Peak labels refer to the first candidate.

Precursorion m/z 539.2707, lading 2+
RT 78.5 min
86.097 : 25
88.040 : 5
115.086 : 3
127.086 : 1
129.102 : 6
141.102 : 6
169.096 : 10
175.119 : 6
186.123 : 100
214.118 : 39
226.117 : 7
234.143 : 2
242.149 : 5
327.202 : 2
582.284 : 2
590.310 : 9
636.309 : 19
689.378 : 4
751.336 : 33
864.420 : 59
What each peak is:
175.12 y1
636.31 y5
751.34 y6
864.42 y7
214.12 b2
327.20 b3
186.12 a2
86.10 immonium L/I
88.04 immonium D
What it could be:
  NVIDTMQTR (99%)
Modified residues: none
Calculated monoisotopic mass: 1076.5284 Da
Explained intensity: 84%
Bond coverage: 4 of 8
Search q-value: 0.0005
Protein's organism: Pseudomonas putida
Order not fixed by the main ion series: N1-V2, T5-T8

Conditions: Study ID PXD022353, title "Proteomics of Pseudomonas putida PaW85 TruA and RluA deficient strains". Sample: Pseudomonas putida KT2440. Conditions of this sample: strain: PaW85 (KT2440 isogenic); material: whole cells; genotype: rluA deletion; medium: M9 glucose + casamino acids; time: mid-log phase. Digestion of the proteins employed trypsin. Instrument of acquisition: LTQ Orbitrap XL.